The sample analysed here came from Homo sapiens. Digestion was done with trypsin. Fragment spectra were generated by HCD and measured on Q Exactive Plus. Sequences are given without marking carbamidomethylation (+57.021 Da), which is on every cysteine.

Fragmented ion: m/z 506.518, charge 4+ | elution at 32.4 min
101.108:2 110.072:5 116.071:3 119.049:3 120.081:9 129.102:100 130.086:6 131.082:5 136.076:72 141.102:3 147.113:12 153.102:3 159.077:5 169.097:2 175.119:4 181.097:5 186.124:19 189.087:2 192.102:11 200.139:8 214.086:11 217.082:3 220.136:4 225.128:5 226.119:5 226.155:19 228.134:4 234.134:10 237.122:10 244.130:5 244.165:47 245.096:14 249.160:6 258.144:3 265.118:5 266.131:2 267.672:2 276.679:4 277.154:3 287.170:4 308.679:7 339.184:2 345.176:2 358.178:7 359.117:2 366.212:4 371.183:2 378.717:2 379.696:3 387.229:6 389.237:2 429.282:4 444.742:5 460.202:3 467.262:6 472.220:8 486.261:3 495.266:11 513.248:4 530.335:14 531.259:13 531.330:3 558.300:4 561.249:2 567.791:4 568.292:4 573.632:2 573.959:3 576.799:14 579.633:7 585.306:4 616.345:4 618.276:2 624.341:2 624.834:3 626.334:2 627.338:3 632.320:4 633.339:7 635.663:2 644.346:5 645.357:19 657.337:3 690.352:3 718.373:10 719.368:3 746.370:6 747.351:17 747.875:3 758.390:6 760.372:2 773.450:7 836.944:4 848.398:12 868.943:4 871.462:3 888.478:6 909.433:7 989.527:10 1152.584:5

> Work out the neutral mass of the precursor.
Taking the proton mass 1.00728 off the m/z and then multiplying by 4 gives 2022.043 Da.

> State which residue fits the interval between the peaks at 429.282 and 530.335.
The interval measures 101.053 and matches threonine (T), residue mass 101.048.

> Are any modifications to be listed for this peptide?
Yes, the following: oxidation on M5.

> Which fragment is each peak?
immonium K 101.108; y1-H2O 129.102; y1-NH3 130.086; a2 131.082; immonium Y 136.076; y1 147.113; b2 159.077; int GK 186.124; int TD-CO 189.087; int IN-CO 200.139; int TD 217.082; y2-H2O 226.155; int IN 228.134; int YT-CO 237.122; int DK 244.130; y2 244.165; int PM(+15.99) 245.096; int LY-CO 249.160; int YT 265.118; b5²⁺ 266.131; int LY 277.154; b3 287.170; int TDK 345.176; int PM(+15.99)I 358.178; b4-H2O 366.212; b7-NH3²⁺ 371.183; y7-NH3²⁺ 378.717; b7²⁺ 379.696; y7²⁺ 387.229; y4 429.282; y8²⁺ 444.742; int TDKD 460.202; b5-CH4SO 467.262; int PM(+15.99)IN 472.220; y9-H2O²⁺ 486.261; y9²⁺ 495.266; b5-H2O 513.248; y5 530.335; b5 531.259; y10-H2O²⁺ 567.791; b10²⁺ 568.292; y10²⁺ 576.799; y15³⁺ 579.633; int PM(+15.99)INL 585.306; a6 616.345; y11-H2O²⁺ 624.341; y11-NH3²⁺ 624.834; b6-H2O 626.334; y6-H2O 627.338; y11²⁺ 633.339; b6 644.346; y6 645.357; y12²⁺ 690.352; b7 758.390; y7 773.450; y15-CH4SO²⁺ 836.944; y15²⁺ 868.943; b8 871.462; y8 888.478; y9 989.527; y10 1152.584

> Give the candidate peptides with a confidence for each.
TGKPM(+15.99)INLYTDKDTGKPK
ID confidence: near certain, 99%
Lower-ranked matches: none close

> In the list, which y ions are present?
y1, y2, y4, y5, y6, y7, y8, y9, y10, y11, y12 and y15.

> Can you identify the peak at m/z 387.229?
The peak at m/z 387.229 comes from y7²⁺, that is, the last 7 residues (KDTGKPK), charge 2+.

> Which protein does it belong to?
TATA-binding protein-associated factor 2N (TAF15, Q92804), residues 266 to 283.